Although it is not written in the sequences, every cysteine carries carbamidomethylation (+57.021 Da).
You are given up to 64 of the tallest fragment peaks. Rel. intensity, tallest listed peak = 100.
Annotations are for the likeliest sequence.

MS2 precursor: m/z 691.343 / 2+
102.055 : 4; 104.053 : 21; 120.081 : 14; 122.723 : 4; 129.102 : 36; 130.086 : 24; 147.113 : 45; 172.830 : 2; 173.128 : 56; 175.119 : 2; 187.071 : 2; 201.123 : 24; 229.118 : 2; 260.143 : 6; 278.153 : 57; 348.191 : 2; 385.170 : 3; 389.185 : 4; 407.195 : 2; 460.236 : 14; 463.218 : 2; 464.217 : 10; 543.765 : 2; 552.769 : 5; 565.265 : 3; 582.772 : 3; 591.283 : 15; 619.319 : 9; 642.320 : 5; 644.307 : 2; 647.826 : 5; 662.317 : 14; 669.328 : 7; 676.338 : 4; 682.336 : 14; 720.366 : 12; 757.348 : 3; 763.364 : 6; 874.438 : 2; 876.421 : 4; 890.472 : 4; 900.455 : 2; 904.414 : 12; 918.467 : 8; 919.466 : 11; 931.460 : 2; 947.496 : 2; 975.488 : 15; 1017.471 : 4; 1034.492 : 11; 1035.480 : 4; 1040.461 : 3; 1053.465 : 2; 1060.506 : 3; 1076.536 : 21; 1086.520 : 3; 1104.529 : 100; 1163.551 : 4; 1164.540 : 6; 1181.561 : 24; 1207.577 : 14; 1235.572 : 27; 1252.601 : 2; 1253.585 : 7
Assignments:
- 147.11: y1
- 278.15: y2
- 407.20: y3
- 464.22: y4
- 565.27: y5
- 662.32: y6
- 763.36: y7
- 919.47: y8
- 460.24: y8²⁺
- 1034.49: y9
- 1181.56: y10
- 591.28: y10²⁺
- 647.83: y11²⁺
- 201.12: b2
- 348.19: b3
- 463.22: b4
- 619.32: b5
- 720.37: b6
- 918.47: b8
- 975.49: b9
- 1104.53: b10
- 552.77: b10²⁺
- 1235.57: b11
- 129.10: y1-H2O
- 130.09: y1-NH3
- 260.14: y2-H2O
- 389.19: y3-H2O
- 644.31: y6-H2O
- 1017.47: y9-NH3
- 1163.55: y10-H2O
- 1164.54: y10-NH3
- 582.77: y10-NH3²⁺
- 900.46: b8-H2O
- 1086.52: b10-H2O
- 543.77: b10-H2O²⁺
- 173.13: a2
- 890.47: a8
- 947.50: a9
- 1076.54: a10
- 1207.58: a11
- 682.34: p-H2O²⁺
- 187.07: GE internal
- 385.17: PTGE internal
- 102.06: Imm-E
- 104.05: Imm-M
- 120.08: Imm-F
Likeliest peptide: SLFDRTPTGEMK
Conf.: 99%
Modified residues: none | Calculated monoisotopic mass: 1380.6708 Da | Backbone bonds with an ion: 11 of 11 | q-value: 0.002 | From protein: Myosin light chain 4 (MYL4, P12829) | Location: 61-72 | Organism: Homo sapiens | Neutral mass: 1380.671 Da | Cleavage: one end was not made by the enzyme

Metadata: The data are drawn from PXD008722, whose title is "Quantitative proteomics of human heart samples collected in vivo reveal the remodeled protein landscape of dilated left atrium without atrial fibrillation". The sample material stems from Homo sapiens. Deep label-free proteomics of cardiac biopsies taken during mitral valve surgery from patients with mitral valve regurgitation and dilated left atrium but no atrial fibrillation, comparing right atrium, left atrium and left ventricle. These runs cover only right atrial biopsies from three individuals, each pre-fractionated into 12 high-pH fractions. Recorded for this sample: material: right atrium biopsy; clinical group: mitral valve regurgitation; fraction: 11. The proteins were cleaved with trypsin. These are HCD spectra acquired on Q Exactive.